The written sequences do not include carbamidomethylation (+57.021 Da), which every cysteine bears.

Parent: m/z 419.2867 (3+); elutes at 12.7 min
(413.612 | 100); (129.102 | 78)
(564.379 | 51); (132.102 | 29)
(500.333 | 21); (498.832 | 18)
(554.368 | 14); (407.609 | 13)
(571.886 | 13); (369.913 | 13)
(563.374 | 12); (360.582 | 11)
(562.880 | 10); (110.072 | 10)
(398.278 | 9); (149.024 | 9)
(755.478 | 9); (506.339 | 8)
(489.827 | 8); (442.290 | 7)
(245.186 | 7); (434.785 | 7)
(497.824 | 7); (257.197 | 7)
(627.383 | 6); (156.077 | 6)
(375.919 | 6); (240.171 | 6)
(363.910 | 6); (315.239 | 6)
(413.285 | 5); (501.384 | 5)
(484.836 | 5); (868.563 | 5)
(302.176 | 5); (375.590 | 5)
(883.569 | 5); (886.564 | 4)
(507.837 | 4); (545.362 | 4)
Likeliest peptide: KKIQEKKKIL - very strong, 99%
Mods: none
Share of listed intensity explained: 71%
Cleavages seen: 8 of 9
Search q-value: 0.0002
Protein match: V-type proton ATPase subunit D (ATP6V1D, Q9Y5K8)
Protein's organism: Homo sapiens
Annotation: 129.10 [b2^2], 132.10 [y1], 240.17 [b2-NH3], 245.19 [y2], 257.20 [b2], 315.24 [y5^2], 413.29 [precursor-H2O^3], 413.61 [precursor-NH3^3], 434.79 [y7-H2O^2], 442.29 [b7^2], 497.82 [b8-NH3^2], 500.33 [y8^2], 506.34 [b8^2], 554.37 [b9-NH3^2], 562.88 [b9^2], 564.38 [y9^2], 627.38 [b5], 755.48 [b6], 868.56 [y7-H2O], 883.57 [b7], 886.56 [y7]

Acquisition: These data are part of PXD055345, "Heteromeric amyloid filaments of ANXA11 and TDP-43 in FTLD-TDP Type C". Sample source (organism): Homo sapiens. Sample details: material: prefrontal cortex, sarkosyl-insoluble filament extract; clinical group: FTLD-TDP type C; extract: sarkosyl-insoluble, chymotrypsin digest; fraction: 4. Enzyme: chymotrypsin. The peptide ions were fragmented by HCD; the mass spectrometer was Q Exactive Plus.